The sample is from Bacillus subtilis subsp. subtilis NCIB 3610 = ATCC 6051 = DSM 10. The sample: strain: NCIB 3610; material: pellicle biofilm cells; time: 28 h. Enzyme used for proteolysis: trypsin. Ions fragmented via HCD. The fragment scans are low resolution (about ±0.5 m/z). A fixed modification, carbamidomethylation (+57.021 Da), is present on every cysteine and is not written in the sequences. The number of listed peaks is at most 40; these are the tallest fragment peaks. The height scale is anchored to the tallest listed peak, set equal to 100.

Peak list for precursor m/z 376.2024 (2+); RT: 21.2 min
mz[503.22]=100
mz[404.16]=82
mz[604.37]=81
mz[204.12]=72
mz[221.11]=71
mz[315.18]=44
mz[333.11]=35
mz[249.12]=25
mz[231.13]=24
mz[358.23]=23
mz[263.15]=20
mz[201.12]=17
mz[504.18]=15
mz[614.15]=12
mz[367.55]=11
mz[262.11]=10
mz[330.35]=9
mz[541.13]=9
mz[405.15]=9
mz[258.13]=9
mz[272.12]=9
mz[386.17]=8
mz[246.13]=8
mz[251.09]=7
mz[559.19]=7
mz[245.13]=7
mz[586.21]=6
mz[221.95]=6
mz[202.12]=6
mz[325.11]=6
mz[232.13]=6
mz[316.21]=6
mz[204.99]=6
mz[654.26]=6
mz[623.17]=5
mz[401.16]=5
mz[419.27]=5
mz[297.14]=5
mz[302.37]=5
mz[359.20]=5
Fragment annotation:
204.12 → y2 +GK
333.11 → y3 +E
404.16 → y4 +A
503.22 → y5 +V
604.37 → y6 +T
249.12 → b2 +FT
419.27 → b4 +VA
315.18 → y3-H2O
386.17 → y4-H2O
586.21 → y6-H2O
231.13 → b2-H2O
401.16 → b4-H2O
221.11 → a2
405.15 → y4 iso1
504.18 → y5 iso1
Peptide: FTVAEGK
Conf.: 0.99
Not ruled out: none in contention
Calculated monoisotopic mass: 750.3912 Da
Precursor mass error: -1.3 ppm
Matched intensity: 73%
Cleavages seen: 5 of 6
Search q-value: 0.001
Source protein: 2',3'-cyclic-nucleotide 2'-phosphodiesterase (ymdB, O31775)
Organism: Bacillus subtilis
Neutral mass: 750.390 Da
Residues whose order the peaks leave open: G6-K7